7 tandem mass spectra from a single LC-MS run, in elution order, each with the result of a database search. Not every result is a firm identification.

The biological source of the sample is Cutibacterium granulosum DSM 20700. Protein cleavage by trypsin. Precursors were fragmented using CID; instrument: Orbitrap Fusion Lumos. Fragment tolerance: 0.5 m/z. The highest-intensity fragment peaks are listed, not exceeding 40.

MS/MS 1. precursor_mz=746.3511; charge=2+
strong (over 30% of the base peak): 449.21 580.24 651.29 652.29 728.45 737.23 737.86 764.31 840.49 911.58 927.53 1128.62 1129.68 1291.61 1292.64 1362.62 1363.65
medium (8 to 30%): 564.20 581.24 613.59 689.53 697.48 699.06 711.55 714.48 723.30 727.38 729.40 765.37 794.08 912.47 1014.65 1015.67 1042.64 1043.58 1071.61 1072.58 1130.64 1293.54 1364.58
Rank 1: KAYGGSYLAMC[Carbamidomethyl]NR isolated at M+1
Certainty: 0.99
Explained peaks: y3 449.21, b6 564.20, y4 580.24, y5 651.29, b7 727.38, precursor-H2O^2 737.23, y6 764.31, y6 isotope 765.37, b8 840.49, b9 911.58, b9 isotope 912.47, y7 927.53, b10 1042.64, y9 1071.61, y10 1128.62, y10 isotope 1129.68, y11 1291.61, y11 isotope 1292.64, y12 1362.62, y12 isotope 1363.65

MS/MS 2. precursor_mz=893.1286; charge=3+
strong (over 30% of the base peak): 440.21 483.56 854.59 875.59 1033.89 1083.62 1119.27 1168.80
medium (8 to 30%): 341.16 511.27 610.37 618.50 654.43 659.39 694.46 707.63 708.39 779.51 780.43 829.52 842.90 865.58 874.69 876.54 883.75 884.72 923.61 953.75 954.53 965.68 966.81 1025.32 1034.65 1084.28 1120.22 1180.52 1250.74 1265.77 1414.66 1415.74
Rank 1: DPQVAVC[Carbamidomethyl]TNDN[Deamidated]VKGPDGRPQPVAIK isolated at M+1
Certainty: 0.35
Runners-up: DPQVAVC[Carbamidomethyl]TN[Deamidated]DNVKGPDGRPQPVAIK isolated at M+1 (0.30); DPQVAVC[Carbamidomethyl]TNDNVKGPDGRPQ[Deamidated]PVAIK isolated at M+1 (0.20)
Explained peaks (first sequence): b3 341.16, b4 440.21, y9^2 483.56, b5 511.27, b6 610.37, y22^3 779.51, y15-NH3^2 or y15-H2O^2 780.43, y24^3 854.59, b17^2 884.72, y9 965.68, y19^2 1033.89, y20^2 1083.62, y21^2 1119.27, y22^2 1168.80, b24^2 1265.77

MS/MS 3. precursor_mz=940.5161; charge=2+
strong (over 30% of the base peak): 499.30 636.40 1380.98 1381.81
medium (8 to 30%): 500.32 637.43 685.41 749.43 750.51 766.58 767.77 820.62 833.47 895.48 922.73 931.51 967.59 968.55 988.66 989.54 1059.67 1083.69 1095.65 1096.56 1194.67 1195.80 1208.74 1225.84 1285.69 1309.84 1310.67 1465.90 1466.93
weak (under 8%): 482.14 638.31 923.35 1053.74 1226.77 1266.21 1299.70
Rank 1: LTAQGVDVQFAIHPVAGR isolated at M+1
Certainty: 0.98
Explained peaks: y5 499.30, y5 isotope 500.32, y6 636.40, y6 isotope 637.43, b7 685.41, y7 749.43, b8-H2O 766.58, y8 820.62, b9-NH3 895.48, y9 967.59, y9 isotope 968.55, b10 1059.67, y10 1095.65, y10 isotope 1096.56, y11 1194.67, y11 isotope 1195.80, y12 1309.84, y14 1465.90, y14 isotope 1466.93

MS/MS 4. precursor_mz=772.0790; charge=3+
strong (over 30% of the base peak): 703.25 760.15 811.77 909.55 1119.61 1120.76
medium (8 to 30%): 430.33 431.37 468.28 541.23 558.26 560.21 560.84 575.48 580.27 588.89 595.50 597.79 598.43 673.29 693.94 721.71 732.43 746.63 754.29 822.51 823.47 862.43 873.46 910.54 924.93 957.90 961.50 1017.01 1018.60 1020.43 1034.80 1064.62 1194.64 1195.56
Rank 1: STHPVLGVATGSSPLSTYQALAR isolated at M+1
Certainty: 0.90
Explained peaks: y4 430.33, y5 558.26, b13-H2O^2 588.89, b13^2 597.79, b15-H2O^2 693.94, b15^2 703.25, b16^2 746.63, y16^2 811.77, y7 822.51, b9 862.43, y8 909.55, y8 isotope 910.54, b11 1020.43, b21^2 1034.80, y10 1119.61, y10 isotope 1120.76, b13 1194.64, b13 isotope 1195.56

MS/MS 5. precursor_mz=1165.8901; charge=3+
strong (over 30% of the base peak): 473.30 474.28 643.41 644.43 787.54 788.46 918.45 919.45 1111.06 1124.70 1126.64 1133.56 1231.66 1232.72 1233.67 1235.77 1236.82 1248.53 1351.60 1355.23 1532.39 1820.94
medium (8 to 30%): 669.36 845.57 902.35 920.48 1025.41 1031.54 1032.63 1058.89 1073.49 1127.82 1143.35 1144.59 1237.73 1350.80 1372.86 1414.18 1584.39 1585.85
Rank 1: SKDIETIGYDIDPEVSDVSSIAELC[Carbamidomethyl]DGLGSGPR isolated at M+1
Certainty: 0.90
Explained peaks: y5 473.30, y7 643.41, b7 787.54, y9 918.45, y9 isotope 919.45, y10 1031.54, b19^2 1032.63, y21^2 1073.49, y12 1231.66, b23^2 1232.72, b11 1235.77, b12 1350.80

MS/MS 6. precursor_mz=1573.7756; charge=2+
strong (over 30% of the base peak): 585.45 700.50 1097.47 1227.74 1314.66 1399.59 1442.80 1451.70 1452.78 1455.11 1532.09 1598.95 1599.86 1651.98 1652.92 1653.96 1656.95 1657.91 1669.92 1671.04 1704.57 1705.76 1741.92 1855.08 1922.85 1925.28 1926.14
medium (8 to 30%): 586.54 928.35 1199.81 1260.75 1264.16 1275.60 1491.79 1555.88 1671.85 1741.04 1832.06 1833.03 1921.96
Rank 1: DEQYLVGTSEVALAAFHSGEILDDAELPR isolated at M+1
Certainty: 0.90
Explained peaks: y5 585.45, y5 isotope 586.54, y6 700.50, y8 928.35, y23^2 1199.81, y11 1227.74, b12-NH3 1275.60, y12 1314.66, y13 1451.70, y13 isotope 1452.78, y14 1598.95, y14 isotope 1599.86, y15 1669.92, y15 isotope 1671.04, y16 1741.04, b17 1832.06, b17 isotope 1833.03, y18 1925.28

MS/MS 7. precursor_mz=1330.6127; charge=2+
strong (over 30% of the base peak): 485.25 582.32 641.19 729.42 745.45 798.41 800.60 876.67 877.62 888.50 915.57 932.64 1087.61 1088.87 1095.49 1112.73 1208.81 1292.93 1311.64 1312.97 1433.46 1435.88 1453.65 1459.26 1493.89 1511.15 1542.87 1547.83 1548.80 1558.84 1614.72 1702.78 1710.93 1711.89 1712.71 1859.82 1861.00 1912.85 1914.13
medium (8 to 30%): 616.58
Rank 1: QNELDWYYNEGASNVFPDLWAK isolated at M+1
Certainty: 0.90
Explained peaks: b4 485.25, b5-H2O 582.32, y6 729.42, y7 876.67, b8-NH3 1095.49, y14 1547.83, y15 1710.93, y15 isotope 1711.89, b16-H2O 1912.85